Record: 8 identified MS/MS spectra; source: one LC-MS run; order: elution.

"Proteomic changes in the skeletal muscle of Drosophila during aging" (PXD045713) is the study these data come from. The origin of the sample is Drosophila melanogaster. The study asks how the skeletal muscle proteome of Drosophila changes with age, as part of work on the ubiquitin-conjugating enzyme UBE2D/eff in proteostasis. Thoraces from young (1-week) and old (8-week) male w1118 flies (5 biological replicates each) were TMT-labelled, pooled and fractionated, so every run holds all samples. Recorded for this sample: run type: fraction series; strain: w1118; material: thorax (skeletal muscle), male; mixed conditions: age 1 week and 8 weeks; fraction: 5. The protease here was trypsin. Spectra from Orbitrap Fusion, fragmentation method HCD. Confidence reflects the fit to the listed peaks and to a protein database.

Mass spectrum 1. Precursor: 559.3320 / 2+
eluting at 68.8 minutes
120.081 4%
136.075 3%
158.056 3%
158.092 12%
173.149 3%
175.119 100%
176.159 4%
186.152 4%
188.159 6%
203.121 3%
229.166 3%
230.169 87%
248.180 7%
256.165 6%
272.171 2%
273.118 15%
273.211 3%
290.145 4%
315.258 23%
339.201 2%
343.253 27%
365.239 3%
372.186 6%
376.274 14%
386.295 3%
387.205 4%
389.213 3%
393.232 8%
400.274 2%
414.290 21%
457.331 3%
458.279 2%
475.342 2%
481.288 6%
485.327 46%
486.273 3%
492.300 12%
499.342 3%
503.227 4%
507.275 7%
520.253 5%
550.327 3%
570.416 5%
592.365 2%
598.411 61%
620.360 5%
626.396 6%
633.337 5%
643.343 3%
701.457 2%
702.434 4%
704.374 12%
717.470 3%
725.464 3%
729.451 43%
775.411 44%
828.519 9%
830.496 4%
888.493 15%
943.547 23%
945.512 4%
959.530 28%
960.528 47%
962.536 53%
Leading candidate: (+229.16)-IAAIMVDR
How sure: 0.99
Measured neutral mass: 1116.649 Da | Order taken from the database: none
Peak labels:
120.081 4% = ?
136.075 3% = ?
158.056 3% = ?
158.092 12% = y1-NH3
173.149 3% = ?
175.119 100% = y1
176.159 4% = ?
186.152 4% = ?
188.159 6% = ?
203.121 3% = ?
229.166 3% = ?
230.169 87% = intact tag
248.180 7% = ?
256.165 6% = internal-AAI
272.171 2% = ?
273.118 15% = y2-NH3
273.211 3% = ?
290.145 4% = y2
315.258 23% = a1
339.201 2% = ?
343.253 27% = b1
365.239 3% = ?
372.186 6% = y3-NH3
376.274 14% = ?
386.295 3% = a2
387.205 4% = internal-AAIM
389.213 3% = y3
393.232 8% = ?
400.274 2% = ?
414.290 21% = b2
457.331 3% = a3
458.279 2% = ?
475.342 2% = ?
481.288 6% = ?
485.327 46% = b3
486.273 3% = ?
492.300 12% = ?
499.342 3% = ?
503.227 4% = y4-NH3
507.275 7% = ?
520.253 5% = y4
550.327 3% = precursor-H2O++
570.416 5% = a4
592.365 2% = ?
598.411 61% = b4
620.360 5% = ?
626.396 6% = ?
633.337 5% = y5
643.343 3% = ?
701.457 2% = a5
702.434 4% = ?
704.374 12% = y6
717.470 3% = ?
725.464 3% = ?
729.451 43% = b5
775.411 44% = y7
828.519 9% = b6
830.496 4% = ?
888.493 15% = ?
943.547 23% = b7
945.512 4% = ?
959.530 28% = ?
960.528 47% = ?
962.536 53% = ?

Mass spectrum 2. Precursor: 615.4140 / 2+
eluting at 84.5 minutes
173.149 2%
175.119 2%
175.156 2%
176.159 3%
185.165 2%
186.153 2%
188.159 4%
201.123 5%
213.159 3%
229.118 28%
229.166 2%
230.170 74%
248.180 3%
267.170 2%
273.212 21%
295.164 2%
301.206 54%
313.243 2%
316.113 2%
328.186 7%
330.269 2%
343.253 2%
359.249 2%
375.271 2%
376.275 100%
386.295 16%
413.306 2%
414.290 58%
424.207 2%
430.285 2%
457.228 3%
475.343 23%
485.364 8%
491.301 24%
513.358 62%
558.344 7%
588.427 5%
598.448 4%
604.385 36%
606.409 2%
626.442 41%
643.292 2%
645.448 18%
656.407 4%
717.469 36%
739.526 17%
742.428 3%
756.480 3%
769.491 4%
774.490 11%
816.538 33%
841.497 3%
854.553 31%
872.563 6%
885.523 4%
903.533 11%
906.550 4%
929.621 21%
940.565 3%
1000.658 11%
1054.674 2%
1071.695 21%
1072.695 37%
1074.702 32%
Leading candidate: (+229.16)-AIVILDK(+229.16)
How sure: 0.99
Measured neutral mass: 1228.813 Da | Order taken from the database: none
Peak labels:
173.149 2% = ?
175.119 2% = ?
175.156 2% = ?
176.159 3% = ?
185.165 2% = internal-IV-CO
186.153 2% = ?
188.159 4% = ?
201.123 5% = internal-LD-CO
213.159 3% = internal-IV
229.118 28% = internal-LD
229.166 2% = ?
230.170 74% = intact tag
248.180 3% = ?
267.170 2% = ?
273.212 21% = a1
295.164 2% = ?
301.206 54% = b1
313.243 2% = ?
316.113 2% = ?
328.186 7% = ?
330.269 2% = ?
343.253 2% = ?
359.249 2% = y1-NH3
375.271 2% = ?
376.275 100% = y1
386.295 16% = a2
413.306 2% = ?
414.290 58% = b2
424.207 2% = ?
430.285 2% = ?
457.228 3% = ?
475.343 23% = ?
485.364 8% = a3
491.301 24% = y2
513.358 62% = b3
558.344 7% = ?
588.427 5% = ?
598.448 4% = a4
604.385 36% = y3
606.409 2% = precursor-H2O++
626.442 41% = b4
643.292 2% = ?
645.448 18% = ?
656.407 4% = ?
717.469 36% = y4
739.526 17% = b5
742.428 3% = ?
756.480 3% = ?
769.491 4% = ?
774.490 11% = ?
816.538 33% = y5
841.497 3% = ?
854.553 31% = b6
872.563 6% = ?
885.523 4% = ?
903.533 11% = ?
906.550 4% = ?
929.621 21% = y6
940.565 3% = ?
1000.658 11% = ?
1054.674 2% = ?
1071.695 21% = ?
1072.695 37% = ?
1074.702 32% = ?

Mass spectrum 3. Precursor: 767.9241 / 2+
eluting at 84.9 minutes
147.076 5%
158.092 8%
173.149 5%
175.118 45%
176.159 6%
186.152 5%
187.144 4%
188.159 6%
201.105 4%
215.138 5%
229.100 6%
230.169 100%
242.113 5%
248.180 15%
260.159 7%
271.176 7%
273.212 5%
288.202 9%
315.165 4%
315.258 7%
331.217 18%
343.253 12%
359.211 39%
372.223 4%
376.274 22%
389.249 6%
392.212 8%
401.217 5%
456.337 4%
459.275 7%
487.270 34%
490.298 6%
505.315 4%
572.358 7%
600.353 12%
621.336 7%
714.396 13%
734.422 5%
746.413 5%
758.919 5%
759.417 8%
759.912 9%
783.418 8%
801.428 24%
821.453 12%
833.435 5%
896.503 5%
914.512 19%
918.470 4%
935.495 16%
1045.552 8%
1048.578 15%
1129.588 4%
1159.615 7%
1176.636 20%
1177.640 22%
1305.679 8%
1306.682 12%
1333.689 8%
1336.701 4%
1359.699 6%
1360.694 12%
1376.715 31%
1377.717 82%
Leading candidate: (+229.16)-EQLNSLMTTLR
How sure: 0.99
Measured neutral mass: 1533.834 Da | Order taken from the database: none
Peak labels:
147.076 5% = ?
158.092 8% = y1-NH3
173.149 5% = ?
175.118 45% = y1
176.159 6% = ?
186.152 5% = ?
187.144 4% = internal-TL-CO
188.159 6% = ?
201.105 4% = ?
215.138 5% = internal-TL
229.100 6% = ?
230.169 100% = intact tag
242.113 5% = ?
248.180 15% = ?
260.159 7% = ?
271.176 7% = y2-NH3
273.212 5% = ?
288.202 9% = y2
315.165 4% = internal-LNS
315.258 7% = ?
331.217 18% = a1
343.253 12% = ?
359.211 39% = b1
372.223 4% = y3-NH3
376.274 22% = ?
389.249 6% = y3
392.212 8% = ?
401.217 5% = ?
456.337 4% = ?
459.275 7% = a2
487.270 34% = b2
490.298 6% = y4
505.315 4% = ?
572.358 7% = a3
600.353 12% = b3
621.336 7% = y5
714.396 13% = b4
734.422 5% = y6
746.413 5% = ?
758.919 5% = precursor-H2O++
759.417 8% = precursor-NH3++
759.912 9% = precursor-NH3++ M+1
783.418 8% = b5-H2O
801.428 24% = b5
821.453 12% = y7
833.435 5% = ?
896.503 5% = b6-H2O
914.512 19% = b6
918.470 4% = y8-NH3
935.495 16% = y8
1045.552 8% = b7
1048.578 15% = y9
1129.588 4% = ?
1159.615 7% = y10-NH3
1176.636 20% = y10
1177.640 22% = y10 M+1
1305.679 8% = ?
1306.682 12% = ?
1333.689 8% = ?
1336.701 4% = ?
1359.699 6% = ?
1360.694 12% = ?
1376.715 31% = ?
1377.717 82% = ?

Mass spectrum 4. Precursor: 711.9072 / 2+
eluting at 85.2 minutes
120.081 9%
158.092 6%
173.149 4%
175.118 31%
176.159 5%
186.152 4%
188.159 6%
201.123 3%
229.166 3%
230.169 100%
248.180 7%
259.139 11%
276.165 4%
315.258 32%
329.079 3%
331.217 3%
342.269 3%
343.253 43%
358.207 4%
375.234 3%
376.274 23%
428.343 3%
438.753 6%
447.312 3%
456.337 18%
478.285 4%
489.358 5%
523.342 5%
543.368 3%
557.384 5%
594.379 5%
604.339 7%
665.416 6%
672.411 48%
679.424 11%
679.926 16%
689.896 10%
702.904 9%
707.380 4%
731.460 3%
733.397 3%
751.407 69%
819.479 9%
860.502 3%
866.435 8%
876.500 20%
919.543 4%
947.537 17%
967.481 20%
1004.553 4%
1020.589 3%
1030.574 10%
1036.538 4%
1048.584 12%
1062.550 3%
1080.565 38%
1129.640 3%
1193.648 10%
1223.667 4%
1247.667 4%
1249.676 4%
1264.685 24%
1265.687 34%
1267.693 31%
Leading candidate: (+229.16)-ILTDFGATVTR
How sure: 0.99
Measured neutral mass: 1421.800 Da | Order taken from the database: none
Peak labels:
120.081 9% = Imm-F
158.092 6% = y1-NH3
173.149 4% = ?
175.118 31% = y1
176.159 5% = ?
186.152 4% = ?
188.159 6% = ?
201.123 3% = internal-TV
229.166 3% = ?
230.169 100% = intact tag
248.180 7% = ?
259.139 11% = y2-NH3
276.165 4% = y2
315.258 32% = a1
329.079 3% = ?
331.217 3% = ?
342.269 3% = ?
343.253 43% = b1
358.207 4% = y3-NH3
375.234 3% = y3
376.274 23% = ?
428.343 3% = a2
438.753 6% = ?
447.312 3% = ?
456.337 18% = b2
478.285 4% = ?
489.358 5% = ?
523.342 5% = ?
543.368 3% = ?
557.384 5% = b3
594.379 5% = ?
604.339 7% = y6
665.416 6% = ?
672.411 48% = b4
679.424 11% = ?
679.926 16% = ?
689.896 10% = ?
702.904 9% = precursor-H2O++
707.380 4% = ?
731.460 3% = ?
733.397 3% = y7-H2O
751.407 69% = y7
819.479 9% = b5
860.502 3% = ?
866.435 8% = y8
876.500 20% = b6
919.543 4% = a7
947.537 17% = b7
967.481 20% = y9
1004.553 4% = ?
1020.589 3% = a8
1030.574 10% = b8-H2O
1036.538 4% = ?
1048.584 12% = b8
1062.550 3% = y10-H2O
1080.565 38% = y10
1129.640 3% = b9-H2O
1193.648 10% = ?
1223.667 4% = ?
1247.667 4% = ?
1249.676 4% = ?
1264.685 24% = ?
1265.687 34% = ?
1267.693 31% = ?

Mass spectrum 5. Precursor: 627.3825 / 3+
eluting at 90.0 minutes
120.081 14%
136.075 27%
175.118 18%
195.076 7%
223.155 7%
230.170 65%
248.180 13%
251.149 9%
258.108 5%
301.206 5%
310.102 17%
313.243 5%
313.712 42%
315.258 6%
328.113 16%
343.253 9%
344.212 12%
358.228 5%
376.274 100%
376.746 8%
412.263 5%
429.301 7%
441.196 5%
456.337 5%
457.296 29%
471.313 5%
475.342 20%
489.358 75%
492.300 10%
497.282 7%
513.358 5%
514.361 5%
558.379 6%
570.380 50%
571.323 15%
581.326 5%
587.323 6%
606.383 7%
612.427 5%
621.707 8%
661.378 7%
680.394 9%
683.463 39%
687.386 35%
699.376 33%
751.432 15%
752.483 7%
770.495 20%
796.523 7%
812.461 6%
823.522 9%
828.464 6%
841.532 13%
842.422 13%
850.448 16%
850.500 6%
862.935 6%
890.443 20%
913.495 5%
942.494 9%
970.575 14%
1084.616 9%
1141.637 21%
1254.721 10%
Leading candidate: (+229.16)-NILISAENGIHLK(+229.16)
How sure: 0.99
Measured neutral mass: 1879.126 Da | Order taken from the database: none
Peak labels:
120.081 14% = ?
136.075 27% = ?
175.118 18% = ?
195.076 7% = ?
223.155 7% = internal-IH-CO
230.170 65% = intact tag
248.180 13% = ?
251.149 9% = internal-IH
258.108 5% = ?
301.206 5% = ?
310.102 17% = ?
313.243 5% = ?
313.712 42% = y3++
315.258 6% = ?
328.113 16% = ?
343.253 9% = ?
344.212 12% = b1
358.228 5% = ?
376.274 100% = y1
376.746 8% = ?
412.263 5% = ?
429.301 7% = a2
441.196 5% = ?
456.337 5% = ?
457.296 29% = b2
471.313 5% = ?
475.342 20% = ?
489.358 75% = y2
492.300 10% = ?
497.282 7% = ?
513.358 5% = ?
514.361 5% = ?
558.379 6% = ?
570.380 50% = b3
571.323 15% = ?
581.326 5% = ?
587.323 6% = ?
606.383 7% = ?
612.427 5% = ?
621.707 8% = precursor-NH3+++
661.378 7% = ?
680.394 9% = ?
683.463 39% = b4
687.386 35% = b11-H2O++
699.376 33% = ?
751.432 15% = ?
752.483 7% = b5-H2O
770.495 20% = b5
796.523 7% = y5
812.461 6% = ?
823.522 9% = b6-H2O
828.464 6% = ?
841.532 13% = b6
842.422 13% = ?
850.448 16% = ?
850.500 6% = ?
862.935 6% = ?
890.443 20% = ?
913.495 5% = ?
942.494 9% = ?
970.575 14% = b7
1084.616 9% = b8
1141.637 21% = b9
1254.721 10% = b10

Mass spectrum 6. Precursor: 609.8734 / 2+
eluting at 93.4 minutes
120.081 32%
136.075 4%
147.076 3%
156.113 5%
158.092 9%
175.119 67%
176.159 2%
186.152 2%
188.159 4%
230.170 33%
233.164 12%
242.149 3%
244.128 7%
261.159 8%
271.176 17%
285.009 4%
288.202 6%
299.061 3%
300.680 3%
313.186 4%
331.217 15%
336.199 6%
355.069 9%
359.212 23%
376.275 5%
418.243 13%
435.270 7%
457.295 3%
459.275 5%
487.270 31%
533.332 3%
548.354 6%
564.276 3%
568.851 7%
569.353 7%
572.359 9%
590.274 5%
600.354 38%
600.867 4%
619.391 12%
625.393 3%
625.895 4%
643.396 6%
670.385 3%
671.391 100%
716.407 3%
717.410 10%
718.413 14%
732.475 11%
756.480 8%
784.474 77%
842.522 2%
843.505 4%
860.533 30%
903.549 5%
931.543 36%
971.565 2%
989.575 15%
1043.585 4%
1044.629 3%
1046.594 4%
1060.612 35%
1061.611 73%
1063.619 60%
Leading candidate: (+229.16)-EQLAIFLR
How sure: 0.99
Measured neutral mass: 1217.732 Da | Order taken from the database: none
Peak labels:
120.081 32% = Imm-F
136.075 4% = ?
147.076 3% = ?
156.113 5% = ?
158.092 9% = y1-NH3
175.119 67% = y1
176.159 2% = ?
186.152 2% = ?
188.159 4% = ?
230.170 33% = intact tag
233.164 12% = internal-IF-CO
242.149 3% = internal-QL
244.128 7% = ?
261.159 8% = internal-IF
271.176 17% = y2-NH3
285.009 4% = ?
288.202 6% = y2
299.061 3% = ?
300.680 3% = ?
313.186 4% = internal-QLA
331.217 15% = a1
336.199 6% = ?
355.069 9% = ?
359.212 23% = b1
376.275 5% = ?
418.243 13% = y3-NH3
435.270 7% = y3
457.295 3% = ?
459.275 5% = a2
487.270 31% = b2
533.332 3% = ?
548.354 6% = y4
564.276 3% = ?
568.851 7% = ?
569.353 7% = ?
572.359 9% = a3
590.274 5% = ?
600.354 38% = b3
600.867 4% = precursor-H2O++
619.391 12% = y5
625.393 3% = ?
625.895 4% = ?
643.396 6% = a4
670.385 3% = ?
671.391 100% = b4
716.407 3% = ?
717.410 10% = ?
718.413 14% = ?
732.475 11% = y6
756.480 8% = a5
784.474 77% = b5
842.522 2% = ?
843.505 4% = y7-NH3
860.533 30% = y7
903.549 5% = a6
931.543 36% = b6
971.565 2% = ?
989.575 15% = ?
1043.585 4% = ?
1044.629 3% = b7
1046.594 4% = ?
1060.612 35% = ?
1061.611 73% = ?
1063.619 60% = ?

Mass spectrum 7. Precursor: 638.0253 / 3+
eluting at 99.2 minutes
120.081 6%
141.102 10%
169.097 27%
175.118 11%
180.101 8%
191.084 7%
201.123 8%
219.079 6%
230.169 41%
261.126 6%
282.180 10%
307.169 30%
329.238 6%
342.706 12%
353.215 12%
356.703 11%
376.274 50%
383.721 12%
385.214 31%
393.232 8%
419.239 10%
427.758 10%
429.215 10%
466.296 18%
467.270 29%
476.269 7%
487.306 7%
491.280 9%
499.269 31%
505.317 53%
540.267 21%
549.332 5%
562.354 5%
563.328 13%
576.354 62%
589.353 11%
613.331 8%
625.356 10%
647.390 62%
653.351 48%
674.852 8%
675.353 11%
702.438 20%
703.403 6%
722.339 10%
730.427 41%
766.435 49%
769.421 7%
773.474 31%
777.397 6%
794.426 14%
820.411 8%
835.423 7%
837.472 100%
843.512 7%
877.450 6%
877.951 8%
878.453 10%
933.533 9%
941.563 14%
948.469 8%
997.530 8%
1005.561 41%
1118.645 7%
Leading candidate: (+229.16)-YM(+15.99)ILAPAIM(+15.99)AAEK(+229.16)
How sure: 0.99
Measured neutral mass: 1911.054 Da | Order taken from the database: P6-A7
Peak labels:
120.081 6% = ?
141.102 10% = internal-AP-CO
169.097 27% = internal-AP
175.118 11% = ?
180.101 8% = ?
191.084 7% = internal-M(+15.99)A-CO
201.123 8% = ?
219.079 6% = internal-M(+15.99)A
230.169 41% = intact tag
261.126 6% = internal-M(+15.99)I
282.180 10% = internal-LAP
307.169 30% = ?
329.238 6% = ?
342.706 12% = ?
353.215 12% = internal-LAPA
356.703 11% = ?
376.274 50% = y1
383.721 12% = ?
385.214 31% = ?
393.232 8% = b1
419.239 10% = ?
427.758 10% = ?
429.215 10% = internal-PAIM(+15.99)
466.296 18% = ?
467.270 29% = ?
476.269 7% = b2-CH4SO
487.306 7% = y2-H2O
491.280 9% = ?
499.269 31% = ?
505.317 53% = y2
540.267 21% = b2
549.332 5% = ?
562.354 5% = ?
563.328 13% = ?
576.354 62% = y3
589.353 11% = b3-CH4SO
613.331 8% = ?
625.356 10% = a3
647.390 62% = y4
653.351 48% = b3
674.852 8% = ?
675.353 11% = ?
702.438 20% = b4-CH4SO
703.403 6% = ?
722.339 10% = ?
730.427 41% = y5-CH4SO
766.435 49% = b4
769.421 7% = ?
773.474 31% = b5-CH4SO
777.397 6% = y5-NH3
794.426 14% = y5
820.411 8% = ?
835.423 7% = ?
837.472 100% = b5
843.512 7% = y6-CH4SO
877.450 6% = ?
877.951 8% = ?
878.453 10% = ?
933.533 9% = ?
941.563 14% = b7-CH4SO
948.469 8% = ?
997.530 8% = ?
1005.561 41% = b7
1118.645 7% = b8

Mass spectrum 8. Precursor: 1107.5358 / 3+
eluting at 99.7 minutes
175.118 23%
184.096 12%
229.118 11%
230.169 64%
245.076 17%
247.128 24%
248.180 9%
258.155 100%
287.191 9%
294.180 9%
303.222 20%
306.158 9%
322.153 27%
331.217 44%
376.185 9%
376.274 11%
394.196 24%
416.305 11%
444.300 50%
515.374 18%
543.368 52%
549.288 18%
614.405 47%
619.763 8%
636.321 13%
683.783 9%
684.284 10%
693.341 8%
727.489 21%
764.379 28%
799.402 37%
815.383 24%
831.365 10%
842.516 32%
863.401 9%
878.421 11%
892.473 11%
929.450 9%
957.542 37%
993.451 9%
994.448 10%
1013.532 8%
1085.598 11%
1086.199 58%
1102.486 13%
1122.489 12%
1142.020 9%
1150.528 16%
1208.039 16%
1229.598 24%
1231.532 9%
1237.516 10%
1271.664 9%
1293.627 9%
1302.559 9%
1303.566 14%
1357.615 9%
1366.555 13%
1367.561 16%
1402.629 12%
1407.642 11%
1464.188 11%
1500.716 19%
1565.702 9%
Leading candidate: (+229.16)-TLVALDDQGEQLDRIEEGMDQINADM(+15.99)R
How sure: 0.99
Measured neutral mass: 3319.586 Da | Order taken from the database: G9-E10, Q11-R14, I15-E16, E17-D20, I22-D25
Peak labels:
175.118 23% = y1
184.096 12% = ?
229.118 11% = ?
230.169 64% = intact tag
245.076 17% = ?
247.128 24% = ?
248.180 9% = ?
258.155 100% = y2-CH4SO
287.191 9% = ?
294.180 9% = ?
303.222 20% = a1
306.158 9% = ?
322.153 27% = y2
331.217 44% = b1
376.185 9% = ?
376.274 11% = ?
394.196 24% = ?
416.305 11% = a2
444.300 50% = b2
515.374 18% = a3
543.368 52% = b3
549.288 18% = ?
614.405 47% = b4
619.763 8% = ?
636.321 13% = ?
683.783 9% = ?
684.284 10% = ?
693.341 8% = ?
727.489 21% = b5
764.379 28% = ?
799.402 37% = y7-CH4SO
815.383 24% = ?
831.365 10% = ?
842.516 32% = b6
863.401 9% = y7
878.421 11% = ?
892.473 11% = b14++
929.450 9% = ?
957.542 37% = b7
993.451 9% = ?
994.448 10% = ?
1013.532 8% = b16++
1085.598 11% = b8
1086.199 58% = precursor-CH4SO+++
1102.486 13% = y10-CH4SO
1122.489 12% = ?
1142.020 9% = ?
1150.528 16% = ?
1208.039 16% = ?
1229.598 24% = b20++
1231.532 9% = y21-NH3++
1237.516 10% = ?
1271.664 9% = b10
1293.627 9% = b21++
1302.559 9% = ?
1303.566 14% = ?
1357.615 9% = ?
1366.555 13% = ?
1367.561 16% = ?
1402.629 12% = ?
1407.642 11% = ?
1464.188 11% = ?
1500.716 19% = ?
1565.702 9% = ?